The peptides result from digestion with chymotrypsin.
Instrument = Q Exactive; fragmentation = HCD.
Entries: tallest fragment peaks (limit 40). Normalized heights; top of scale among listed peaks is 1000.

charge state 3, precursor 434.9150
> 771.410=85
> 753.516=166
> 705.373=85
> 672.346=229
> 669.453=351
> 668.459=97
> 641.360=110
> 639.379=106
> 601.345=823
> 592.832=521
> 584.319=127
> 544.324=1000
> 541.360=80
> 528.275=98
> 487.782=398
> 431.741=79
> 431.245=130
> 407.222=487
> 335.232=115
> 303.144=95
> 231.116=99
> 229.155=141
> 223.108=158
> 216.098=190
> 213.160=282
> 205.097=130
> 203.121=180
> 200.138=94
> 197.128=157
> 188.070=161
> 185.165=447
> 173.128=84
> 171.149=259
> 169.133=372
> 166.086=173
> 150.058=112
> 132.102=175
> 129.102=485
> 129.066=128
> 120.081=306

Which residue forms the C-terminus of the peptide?
Methionine (M).

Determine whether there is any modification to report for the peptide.
No modifications to list.

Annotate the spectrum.
  150.058 y1 +M
  705.373 y6
  431.245 y7++ +R
  487.782 y8++ +I
  544.324 y9++ +L
  601.345 y10++ +N
  216.098 b2 +TN
  592.832 y10-NH3++

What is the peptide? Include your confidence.
TNLIRTIRNAM
Conf.: confident
Next best: none

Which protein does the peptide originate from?
Eukaryotic translation initiation factor 3 subunit C-like protein (EIF3CL, B5ME19), residues 61 to 71; the same sequence is also encoded elsewhere (other genes: 1).